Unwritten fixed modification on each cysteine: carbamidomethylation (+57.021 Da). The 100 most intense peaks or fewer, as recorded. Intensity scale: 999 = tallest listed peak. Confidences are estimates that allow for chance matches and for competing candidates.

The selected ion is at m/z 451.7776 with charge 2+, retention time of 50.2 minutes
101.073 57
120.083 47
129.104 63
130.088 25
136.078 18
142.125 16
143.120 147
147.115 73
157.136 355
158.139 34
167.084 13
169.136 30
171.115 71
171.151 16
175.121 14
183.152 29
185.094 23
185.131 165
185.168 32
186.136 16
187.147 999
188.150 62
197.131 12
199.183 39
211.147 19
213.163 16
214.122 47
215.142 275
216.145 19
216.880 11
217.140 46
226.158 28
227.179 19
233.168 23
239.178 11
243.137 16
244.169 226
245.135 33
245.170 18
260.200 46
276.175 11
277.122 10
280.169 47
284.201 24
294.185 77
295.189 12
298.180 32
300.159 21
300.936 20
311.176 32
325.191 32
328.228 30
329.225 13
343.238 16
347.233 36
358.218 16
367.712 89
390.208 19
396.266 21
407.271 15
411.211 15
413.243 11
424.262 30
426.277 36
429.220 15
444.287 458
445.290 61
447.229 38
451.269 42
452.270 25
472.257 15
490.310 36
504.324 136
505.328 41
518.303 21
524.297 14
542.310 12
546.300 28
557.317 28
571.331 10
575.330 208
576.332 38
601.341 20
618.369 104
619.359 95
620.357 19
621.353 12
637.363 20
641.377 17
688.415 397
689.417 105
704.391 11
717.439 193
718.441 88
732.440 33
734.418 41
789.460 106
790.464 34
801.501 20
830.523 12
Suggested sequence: LGIEFVPK (confidence 90%)
Modified residues: none; Formula: C44H71N9O11; Calculated mass: 901.5273 Da; Explained intensity: 17%; Cleavages seen: 7 of 7; From protein: DEAD-box ATP-dependent RNA helicase CshB (cshB, A0AAW9K4T5); Observed mass: 901.541 Da
Annotation: 244.169: y2 | 143.120: a2 | 789.460: y7 | 619.359: y5 | 147.115: y1 | 171.115: b2 | 129.104: y1-18 | 120.083: immonium F | 490.310: y4 | 790.464: y7 13C | 732.440: y6 | 226.158: y2-18 | 130.088: y1-17 | 284.201: b3 | 601.341: y5-18 | 620.357: y5 13C | 245.170: y2 13C | 641.377: b6-18 | 343.238: y3 | 542.310: b5-18 | 413.243: b4

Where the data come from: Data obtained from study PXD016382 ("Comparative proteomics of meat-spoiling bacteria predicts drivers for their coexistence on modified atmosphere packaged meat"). Experimental condition: material: bacterial cells; medium: meat simulation medium; time: exponential growth phase. The protease used was trypsin. MS/MS on Q Exactive HF-X, fragmentation by HCD.